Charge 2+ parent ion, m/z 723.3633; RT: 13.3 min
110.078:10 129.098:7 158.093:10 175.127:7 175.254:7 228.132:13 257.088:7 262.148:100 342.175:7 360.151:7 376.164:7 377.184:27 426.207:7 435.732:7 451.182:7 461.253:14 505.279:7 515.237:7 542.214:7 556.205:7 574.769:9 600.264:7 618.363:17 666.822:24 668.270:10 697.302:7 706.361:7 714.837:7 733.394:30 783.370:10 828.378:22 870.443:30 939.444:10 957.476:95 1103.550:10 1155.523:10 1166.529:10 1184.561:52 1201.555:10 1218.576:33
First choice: INNFSHDIKDSR
How sure: confident, 99%
Modified residues: none; Formula: C61H96N20O21; Calculated monoisotopic mass: 1444.7059 Da; Mass error: +4.3 ppm; Matched intensity: 74%; Cleavages seen: 10 of 11; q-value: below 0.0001; Measured neutral mass: 1444.712 Da
Fragment matches: y1-NH3 158.09 | b2 228.13 | y2 262.15 | b3 342.18 | y3-NH3 360.15 | int. NNF 376.16 | y3 377.18 | y7^2 435.73 | y4 505.28 | y5 618.36 | y11^2 666.82 | p-NH3^2 714.84 | y6 733.39 | b7 828.38 | y7 870.44 | y8 957.48 | b10 1184.56 | y10-NH3 1201.56 | y10 1218.58

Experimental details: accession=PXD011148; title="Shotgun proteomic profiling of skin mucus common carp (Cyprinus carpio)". The specimen is from Cyprinus carpio. Conditions of this sample: material: skin mucus; treatment: Ichthyophthirius multifiliis exposure by cohabitation; time: 9 days post-exposure; group: exposed 9 days. Proteins were cut into peptides with trypsin. The measurements were made on TripleTOF 5600.